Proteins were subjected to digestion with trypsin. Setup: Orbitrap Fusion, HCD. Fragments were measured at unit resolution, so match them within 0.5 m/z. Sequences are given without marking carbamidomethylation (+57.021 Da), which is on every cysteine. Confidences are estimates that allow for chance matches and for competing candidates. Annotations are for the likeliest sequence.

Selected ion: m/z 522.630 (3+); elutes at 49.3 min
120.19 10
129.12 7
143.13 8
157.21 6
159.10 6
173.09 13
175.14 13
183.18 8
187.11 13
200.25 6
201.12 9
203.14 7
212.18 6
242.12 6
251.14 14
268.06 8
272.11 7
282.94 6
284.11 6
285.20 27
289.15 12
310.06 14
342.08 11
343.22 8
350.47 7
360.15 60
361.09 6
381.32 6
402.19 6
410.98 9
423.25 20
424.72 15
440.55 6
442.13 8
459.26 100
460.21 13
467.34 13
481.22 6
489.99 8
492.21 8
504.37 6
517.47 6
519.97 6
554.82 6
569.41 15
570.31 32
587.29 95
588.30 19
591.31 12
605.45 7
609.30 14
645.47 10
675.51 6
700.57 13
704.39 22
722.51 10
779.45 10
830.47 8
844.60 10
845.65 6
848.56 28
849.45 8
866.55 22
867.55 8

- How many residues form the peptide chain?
  Length: 15 residues.

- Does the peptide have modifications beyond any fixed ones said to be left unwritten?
  None.

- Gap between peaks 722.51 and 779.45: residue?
  The observed gap, 56.94, agrees with the residue mass of glycine (G), 57.02.

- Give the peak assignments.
  y4 459.26; y5 587.29; y3 360.15; y5-NH3 570.31; b7-H2O 704.39; b9 866.55; b4 423.25; y5 13C 588.30; b9-H2O++ 424.72; y5-H2O 569.41; b6 609.30; b3 310.06; y4 13C 460.21; b2 173.09; y1 175.14; b6-H2O 591.31; y2 289.15; b8 779.45; y8 844.60; b7 722.51; b9 13C 867.55; y2-NH3 272.11; y3 13C 361.09; b5-H2O 504.37; b4++ 212.18; y8 13C 845.65

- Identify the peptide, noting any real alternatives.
  TAHLVSIGSLQVANR, 99%